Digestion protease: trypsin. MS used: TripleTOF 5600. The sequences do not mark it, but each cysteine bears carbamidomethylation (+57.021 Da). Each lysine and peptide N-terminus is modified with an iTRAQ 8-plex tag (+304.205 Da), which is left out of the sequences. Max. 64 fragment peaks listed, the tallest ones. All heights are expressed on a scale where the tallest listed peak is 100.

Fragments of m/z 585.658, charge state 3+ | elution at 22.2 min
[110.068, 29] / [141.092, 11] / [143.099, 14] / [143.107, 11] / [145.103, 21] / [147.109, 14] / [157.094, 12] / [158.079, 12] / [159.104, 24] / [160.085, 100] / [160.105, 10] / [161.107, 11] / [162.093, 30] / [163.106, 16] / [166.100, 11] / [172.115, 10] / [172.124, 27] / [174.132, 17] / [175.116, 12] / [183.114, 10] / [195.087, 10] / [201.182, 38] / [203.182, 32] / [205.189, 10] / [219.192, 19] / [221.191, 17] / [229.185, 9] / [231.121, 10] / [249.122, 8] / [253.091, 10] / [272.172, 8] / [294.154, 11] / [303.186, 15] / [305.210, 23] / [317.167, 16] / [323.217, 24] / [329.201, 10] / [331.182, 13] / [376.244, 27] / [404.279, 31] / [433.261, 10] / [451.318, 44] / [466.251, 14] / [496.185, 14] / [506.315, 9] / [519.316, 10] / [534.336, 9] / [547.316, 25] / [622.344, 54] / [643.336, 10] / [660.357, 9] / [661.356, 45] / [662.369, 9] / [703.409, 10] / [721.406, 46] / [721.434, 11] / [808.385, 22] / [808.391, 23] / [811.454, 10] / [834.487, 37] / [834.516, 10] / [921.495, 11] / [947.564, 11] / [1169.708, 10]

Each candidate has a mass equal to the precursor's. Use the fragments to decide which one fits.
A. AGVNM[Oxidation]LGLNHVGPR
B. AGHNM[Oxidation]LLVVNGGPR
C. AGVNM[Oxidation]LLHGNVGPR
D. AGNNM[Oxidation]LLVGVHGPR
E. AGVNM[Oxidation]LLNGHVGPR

AGNNM[Oxidation]LLVGVHGPR, candidate D.

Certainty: 99%
Peak labels: imm. H (110.07); y1 (175.12); y2 (272.17); int. GVH (294.15); intact tag (305.21); b1 (376.24); y4 (466.25); a3 (519.32); b3 (547.32); y6 (622.34); b4-H2O (643.34); b4 (661.36); y7 (721.41); b5 (808.39); y8 (834.49); y9 (947.56)